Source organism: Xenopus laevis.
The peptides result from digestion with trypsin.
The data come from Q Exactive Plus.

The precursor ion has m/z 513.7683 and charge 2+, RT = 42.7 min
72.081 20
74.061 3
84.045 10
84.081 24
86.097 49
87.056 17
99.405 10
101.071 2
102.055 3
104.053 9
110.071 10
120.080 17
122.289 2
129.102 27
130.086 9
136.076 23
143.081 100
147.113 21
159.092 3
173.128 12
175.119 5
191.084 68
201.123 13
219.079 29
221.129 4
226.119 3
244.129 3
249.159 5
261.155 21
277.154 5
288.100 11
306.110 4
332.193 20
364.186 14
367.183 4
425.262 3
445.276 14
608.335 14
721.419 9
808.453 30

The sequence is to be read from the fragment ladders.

The precursor at m/z 513.7683, charge 2+, has a neutral mass of 1025.522 Da.

The y ions, taken from the C-terminus, build up from water plus a proton (19.018):
y1 147.113: +128.095 = K
y2 261.155: +114.042 = N
y3 332.193: +71.038 = A
y4 445.276: +113.083 = L/I
y5 608.335: +163.059 = Y
y6 721.419: +113.084 = L/I
y7 808.453: +87.034 = S
Subtract the last y ion from the whole peptide (MH+): 218.08 = a gap consistent with A + M(+15.99), or M + S

With a proton (1.007) as the starting point, the b ladder from the N-terminus reads:
b2 219.079: +218.072 = a gap consistent with A + M(+15.99), or M + S
b3 306.110: +87.031 = S

Combined: [218.072 Da]SLYLANK. These steps give only the mass of each gap. Each L may be isoleucine.

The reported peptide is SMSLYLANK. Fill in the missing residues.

SM accounts for the 218.072 gap (calc. 218.073).
Its calculated mass is 1025.522 Da, and the precursor gives 1025.522.

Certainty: very strong, 99%
Identified fragments: 147.113 is y1 | 261.155 is y2 | 332.193 is y3 | 445.276 is y4 | 608.335 is y5 | 721.419 is y6 | 808.453 is y7 | 219.079 is b2 | 306.110 is b3 | 129.102 is y1-H2O | 130.086 is y1-NH3 | 244.129 is y2-NH3 | 288.100 is b3-H2O | 191.084 is a2 | 173.128 is int. SL-CO | 201.123 is int. SL | 249.159 is int. LY-CO | 277.154 is int. LY | 364.186 is int. SLY | 84.081 is imm(K-NH3) | 86.097 is imm(L/I) | 87.056 is imm(N) | 104.053 is imm(M) | 136.076 is imm(Y)